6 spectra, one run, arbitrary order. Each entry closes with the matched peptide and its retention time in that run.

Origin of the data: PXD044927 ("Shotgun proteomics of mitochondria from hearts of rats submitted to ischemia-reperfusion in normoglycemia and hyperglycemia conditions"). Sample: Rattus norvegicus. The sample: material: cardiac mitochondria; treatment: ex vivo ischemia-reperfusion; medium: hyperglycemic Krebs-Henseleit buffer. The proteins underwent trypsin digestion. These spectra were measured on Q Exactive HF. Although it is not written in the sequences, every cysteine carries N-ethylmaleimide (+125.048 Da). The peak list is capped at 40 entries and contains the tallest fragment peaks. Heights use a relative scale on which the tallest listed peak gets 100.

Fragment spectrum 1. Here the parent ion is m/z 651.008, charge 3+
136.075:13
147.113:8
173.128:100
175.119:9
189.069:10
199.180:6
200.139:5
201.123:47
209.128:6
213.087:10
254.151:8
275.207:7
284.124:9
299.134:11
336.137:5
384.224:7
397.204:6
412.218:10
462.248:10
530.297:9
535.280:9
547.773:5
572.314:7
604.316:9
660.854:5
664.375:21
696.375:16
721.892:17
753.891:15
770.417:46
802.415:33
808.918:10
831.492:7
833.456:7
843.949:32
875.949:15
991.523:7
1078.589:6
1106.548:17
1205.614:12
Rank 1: TVFPDAIIIRPSDM(ox)FGR
Chance of being right: 99%
Peak assignments: 173.128 is a2+, 175.119 is y1+, 201.123 is b2+, 213.087 is internal PD, 284.124 is internal PDA, 397.204 is internal PDAI, 462.248 is y4-CH4SO+, 535.280 is y14+++, 547.773 is y9++, 572.314 is y10-CH4SO++, 604.316 is y10++, 660.854 is y11++, 664.375 is y12-CH4SO++, 696.375 is y12++, 721.892 is y13-CH4SO++, 753.891 is y13++, 770.417 is y14-CH4SO++, 802.415 is y14++, 843.949 is y15-CH4SO++, 875.949 is y15++
RT: 70.7 min

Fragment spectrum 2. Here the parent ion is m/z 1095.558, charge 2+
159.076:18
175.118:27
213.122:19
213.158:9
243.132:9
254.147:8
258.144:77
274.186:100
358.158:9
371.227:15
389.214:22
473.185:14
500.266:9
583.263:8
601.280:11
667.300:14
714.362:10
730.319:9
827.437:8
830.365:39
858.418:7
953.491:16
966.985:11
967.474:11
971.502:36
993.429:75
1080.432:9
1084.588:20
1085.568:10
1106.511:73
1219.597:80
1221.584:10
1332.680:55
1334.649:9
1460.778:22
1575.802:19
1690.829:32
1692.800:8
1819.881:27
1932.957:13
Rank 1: SAVLEDDKLLLYYYDDVR
Chance of being right: 90%
Peak assignments: 159.076 is b2+, 175.118 is y1+, 213.158 is internal VL, 243.132 is internal LE, 258.144 is b3+, 274.186 is y2+, 358.158 is internal LED, 371.227 is b4+, 389.214 is y3+, 473.185 is internal LEDD, 500.266 is b5+, 667.300 is y5+, 730.319 is b7+, 830.365 is y6+, 858.418 is b8+, 953.491 is b9-H2O+, 966.985 is y15++, 971.502 is b9+, 993.429 is y7+, 1084.588 is b10+, 1106.511 is y8+, 1219.597 is y9+, 1332.680 is y10+, 1460.778 is y11+, 1575.802 is y12+, 1690.829 is y13+, 1819.881 is y14+, 1932.957 is y15+
RT: 79.3 min

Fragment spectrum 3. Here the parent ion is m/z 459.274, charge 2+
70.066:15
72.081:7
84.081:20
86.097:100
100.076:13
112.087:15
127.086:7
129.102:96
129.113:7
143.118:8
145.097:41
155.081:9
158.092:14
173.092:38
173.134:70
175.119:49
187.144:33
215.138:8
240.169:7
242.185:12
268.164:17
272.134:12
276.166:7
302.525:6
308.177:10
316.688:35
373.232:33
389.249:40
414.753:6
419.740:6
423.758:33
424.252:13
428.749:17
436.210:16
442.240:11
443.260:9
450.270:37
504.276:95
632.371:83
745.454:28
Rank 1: ATLKDITR
Chance of being right: 99%
Peak assignments: 84.081 is immonium K-NH3, 86.097 is immonium L/I, 112.087 is immonium R-NH3, 129.113 is immonium R, 145.097 is a2+, 155.081 is b2-H2O+, 158.092 is y1-NH3+, 173.092 is b2+, 175.119 is y1+, 187.144 is internal TL-CO, 215.138 is internal TL, 242.185 is internal LK, 268.164 is b3-H2O+, 276.166 is y2+, 308.177 is y5-NH3++, 316.688 is y5++, 373.232 is y6++, 389.249 is y3+, 414.753 is y7-H2O++, 423.758 is y7++, 450.270 is precursor-H2O++, 504.276 is y4+, 632.371 is y5+, 745.454 is y6+
RT: 17.6 min

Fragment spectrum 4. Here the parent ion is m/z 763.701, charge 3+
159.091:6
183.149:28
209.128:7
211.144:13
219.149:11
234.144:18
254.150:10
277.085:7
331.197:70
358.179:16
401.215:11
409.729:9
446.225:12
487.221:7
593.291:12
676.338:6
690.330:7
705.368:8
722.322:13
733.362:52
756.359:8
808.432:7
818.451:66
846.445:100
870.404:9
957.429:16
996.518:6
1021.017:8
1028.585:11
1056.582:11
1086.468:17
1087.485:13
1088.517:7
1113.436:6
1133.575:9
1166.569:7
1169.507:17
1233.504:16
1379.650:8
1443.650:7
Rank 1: YRELNGLPIM(ox)ESNYFDPSK
Chance of being right: 99%
Peak assignments: 183.149 is internal LP-CO, 211.144 is internal LP, 234.144 is y2+, 277.085 is internal M(ox)E, 331.197 is y3+, 358.179 is b6-H2O++, 446.225 is y4+, 487.221 is internal PIM(ox)E, 593.291 is y5+, 676.338 is b5+, 690.330 is y12-CH4SO++, 705.368 is a6+, 722.322 is y12++, 733.362 is b6+, 756.359 is y6+, 818.451 is a7+, 846.445 is b7+, 870.404 is y7+, 957.429 is y8+, 1028.585 is a9+, 1056.582 is b9+, 1086.468 is y9+, 1169.507 is y10-CH4SO+, 1233.504 is y10+, 1379.650 is y12-CH4SO+, 1443.650 is y12+
RT: 62.1 min

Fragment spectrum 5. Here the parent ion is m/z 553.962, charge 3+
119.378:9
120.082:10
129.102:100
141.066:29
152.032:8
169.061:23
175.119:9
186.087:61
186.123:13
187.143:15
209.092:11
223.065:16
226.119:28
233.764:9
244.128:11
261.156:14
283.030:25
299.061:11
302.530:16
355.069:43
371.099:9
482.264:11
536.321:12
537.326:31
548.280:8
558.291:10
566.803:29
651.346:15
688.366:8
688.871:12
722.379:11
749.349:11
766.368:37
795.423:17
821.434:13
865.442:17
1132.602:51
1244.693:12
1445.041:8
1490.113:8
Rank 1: ANVDKPGLVDDFKNK
Chance of being right: 99%
Peak assignments: 120.082 is immonium F, 129.102 is y1-H2O+, 169.061 is b2-NH3+, 186.087 is b2+, 244.128 is y2-NH3+, 261.156 is y2+, 482.264 is internal PGLVD, 536.321 is y4+, 548.280 is precursor-NH3+++, 558.291 is y10-NH3++, 566.803 is y10++, 651.346 is y5+, 688.366 is y12++, 688.871 is y12++ isotope, 749.349 is y6-NH3+, 766.368 is y6+, 865.442 is y7+, 1132.602 is y10+
RT: 28.2 min

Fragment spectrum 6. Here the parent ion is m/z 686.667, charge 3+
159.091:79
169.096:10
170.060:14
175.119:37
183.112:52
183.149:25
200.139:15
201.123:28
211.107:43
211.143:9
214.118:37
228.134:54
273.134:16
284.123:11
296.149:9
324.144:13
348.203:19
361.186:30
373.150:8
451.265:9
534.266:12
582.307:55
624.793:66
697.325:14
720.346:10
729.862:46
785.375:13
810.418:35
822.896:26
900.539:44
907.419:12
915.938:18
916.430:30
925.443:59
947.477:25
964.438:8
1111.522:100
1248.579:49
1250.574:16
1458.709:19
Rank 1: LNWGEPIHWDLDMYIR
Chance of being right: 99%
Peak assignments: 159.091 is immonium W, 175.119 is y1+, 183.149 is internal PI-CO, 200.139 is a2+, 211.107 is b2-NH3+, 211.143 is internal PI, 228.134 is b2+, 284.123 is internal GEP, 296.149 is internal HW-CO, 324.144 is internal HW, 348.203 is internal PIH, 373.150 is internal WGE, 451.265 is y3+, 582.307 is y4+, 624.793 is b10++, 697.325 is b6+, 729.862 is y11++, 785.375 is y12-H2O++, 810.418 is b7+, 822.896 is y13++, 915.938 is y14++, 925.443 is y7+, 947.477 is b8+, 964.438 is y15-NH3++, 1111.522 is y8+, 1248.579 is b10+, 1458.709 is y11+
RT: 82.4 min